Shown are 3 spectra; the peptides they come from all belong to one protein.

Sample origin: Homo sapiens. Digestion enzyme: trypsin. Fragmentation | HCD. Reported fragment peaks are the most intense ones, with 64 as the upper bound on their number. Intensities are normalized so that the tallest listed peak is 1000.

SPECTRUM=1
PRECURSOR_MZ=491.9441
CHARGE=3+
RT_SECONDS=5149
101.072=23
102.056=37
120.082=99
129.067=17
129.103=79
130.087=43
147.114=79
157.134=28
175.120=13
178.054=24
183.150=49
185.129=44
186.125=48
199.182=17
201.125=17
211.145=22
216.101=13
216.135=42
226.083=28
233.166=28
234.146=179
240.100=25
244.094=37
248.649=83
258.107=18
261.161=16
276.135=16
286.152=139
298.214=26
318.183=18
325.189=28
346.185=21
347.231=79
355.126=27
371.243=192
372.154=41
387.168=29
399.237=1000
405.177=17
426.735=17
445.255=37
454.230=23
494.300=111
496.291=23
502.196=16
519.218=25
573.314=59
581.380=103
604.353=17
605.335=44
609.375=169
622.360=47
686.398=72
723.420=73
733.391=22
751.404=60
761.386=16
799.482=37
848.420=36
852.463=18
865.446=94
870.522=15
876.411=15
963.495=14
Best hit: RQ[Deamidated]IPLNEQFLSK (99%)
Matched peaks: 399.24 -> b3, 371.24 -> a3, 234.15 -> y2, 609.38 -> b5, 286.15 -> b2, 494.30 -> y4, 581.38 -> a5, 120.08 -> imm. F, 865.45 -> y7, 248.65 -> b4++, 147.11 -> y1, 129.10 -> y1-H2O, 347.23 -> y3, 723.42 -> b6, 751.40 -> y6, 183.15 -> int. IP-CO, 622.36 -> y5, 605.34 -> y5-NH3, 130.09 -> y1-NH3, 216.14 -> y2-H2O, 372.15 -> int. NEQ, 102.06 -> imm. E, 244.09 -> int. NE, 848.42 -> y7-NH3, 387.17 -> int. EQF-H2O, 226.08 -> int. NE-H2O, 325.19 -> int. PLN, 233.17 -> int. FL-CO, 496.29 -> b4, 454.23 -> int. PLNE, 101.07 -> imm. Q, 733.39 -> y6-H2O, 211.15 -> int. IP, 852.46 -> b7, 405.18 -> int. EQF, 426.74 -> b7++, 604.35 -> y5-H2O, 201.13 -> int. LS, 276.14 -> int. QF, 261.16 -> int. FL, 963.50 -> b8-NH3, 216.10 -> int. NE-CO

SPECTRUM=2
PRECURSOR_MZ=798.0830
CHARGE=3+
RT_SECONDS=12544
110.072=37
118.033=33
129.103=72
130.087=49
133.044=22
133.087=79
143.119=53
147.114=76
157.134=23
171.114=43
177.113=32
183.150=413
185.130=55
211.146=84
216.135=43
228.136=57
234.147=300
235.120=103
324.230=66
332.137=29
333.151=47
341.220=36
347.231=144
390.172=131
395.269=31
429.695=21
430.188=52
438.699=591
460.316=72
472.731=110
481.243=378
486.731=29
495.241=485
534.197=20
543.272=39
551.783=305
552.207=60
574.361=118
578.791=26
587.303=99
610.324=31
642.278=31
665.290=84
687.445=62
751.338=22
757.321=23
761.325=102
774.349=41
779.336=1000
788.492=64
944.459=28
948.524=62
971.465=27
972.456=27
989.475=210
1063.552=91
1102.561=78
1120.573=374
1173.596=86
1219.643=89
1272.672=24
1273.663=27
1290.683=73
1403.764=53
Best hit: HPDSDLNPILAVGN[Deamidated]C[Carbamidomethyl]TLNLLSK (99%)
Matched peaks: 779.34 -> b7, 438.70 -> b8++, 495.24 -> b9++, 183.15 -> int. PI-CO, 1120.57 -> y10, 551.78 -> b10++, 234.15 -> y2, 989.48 -> b9, 347.23 -> y3, 390.17 -> b7++, 574.36 -> y5, 235.12 -> b2, 761.33 -> b7-H2O, 587.30 -> b11++, 1063.55 -> y9, 1219.64 -> y11, 1173.60 -> b11, 665.29 -> b6, 211.15 -> int. PI, 1102.56 -> b10, 147.11 -> y1, 1290.68 -> y12, 129.10 -> y1-H2O, 460.32 -> y4, 324.23 -> int. PIL, 788.49 -> y7, 687.45 -> y6, 948.52 -> y8, 552.21 -> b5, 228.14 -> int. LN, 185.13 -> int. LA, 143.12 -> int. AV-CO, 1403.76 -> y13, 430.19 -> b8-NH3++, 130.09 -> y1-NH3, 333.15 -> b6++, 216.14 -> y2-H2O, 171.11 -> int. AV, 543.27 -> b10-NH3++, 110.07 -> imm. H, 341.22 -> int. LNL, 395.27 -> int. PILA, 642.28 -> int. PDSDLN, 610.32 -> y11++, 332.14 -> b3-H2O, 486.73 -> b9-NH3++, 972.46 -> b9-NH3, 971.47 -> b9-H2O, 1273.66 -> y12-NH3, 578.79 -> b11-NH3++, 1272.67 -> b12, 157.13 -> int. LA-CO, 751.34 -> a7, 133.04 -> imm. C(cam), 429.70 -> b8-H2O++, 534.20 -> b5-H2O

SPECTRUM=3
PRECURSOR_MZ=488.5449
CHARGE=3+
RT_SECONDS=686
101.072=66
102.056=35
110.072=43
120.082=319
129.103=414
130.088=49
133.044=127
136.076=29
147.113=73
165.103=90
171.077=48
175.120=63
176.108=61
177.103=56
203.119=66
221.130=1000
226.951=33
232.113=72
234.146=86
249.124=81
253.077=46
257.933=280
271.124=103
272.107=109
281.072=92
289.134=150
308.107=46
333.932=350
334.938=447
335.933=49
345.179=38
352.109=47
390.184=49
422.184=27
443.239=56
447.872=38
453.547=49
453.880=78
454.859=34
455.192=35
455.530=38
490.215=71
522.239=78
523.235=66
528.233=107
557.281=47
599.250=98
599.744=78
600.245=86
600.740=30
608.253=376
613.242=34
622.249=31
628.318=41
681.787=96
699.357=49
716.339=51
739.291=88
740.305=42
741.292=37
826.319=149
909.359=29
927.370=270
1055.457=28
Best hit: TFC[Carbamidomethyl]KTSGC[Carbamidomethyl]C[Carbamidomethyl]QSK (99%)
Matched peaks: 221.13 -> a2, 129.10 -> y1-H2O, 608.25 -> y10++, 120.08 -> imm. F, 927.37 -> y8, 289.13 -> int. C[Carbamidomethyl]K, 826.32 -> y7, 133.04 -> imm. C(cam), 528.23 -> y9++, 599.25 -> y10-H2O++, 681.79 -> y11++, 739.29 -> y6, 600.25 -> y10-NH3++ isotope, 234.15 -> y2, 249.12 -> b2, 599.74 -> y10-NH3++, 522.24 -> y4, 147.11 -> y1, 101.07 -> imm. Q, 390.18 -> int. C[Carbamidomethyl]KT, 130.09 -> y1-NH3, 308.11 -> int. FC[Carbamidomethyl], 455.53 -> y11+++ 2nd isotope, 345.18 -> y3-NH3, 455.19 -> y11+++ isotope, 454.86 -> y11+++, 909.36 -> y8-H2O, 1055.46 -> y9

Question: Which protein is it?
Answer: Aldehyde oxidase (AOX1, Q06278).

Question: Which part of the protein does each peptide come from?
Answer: TFCKTSGCCQSK (163-174), HPDSDLNPILAVGNCTLNLLSK (363-384), RQIPLNEQFLSK (388-399).

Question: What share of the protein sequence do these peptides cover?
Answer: 46 of the 1338 residues, or 3%.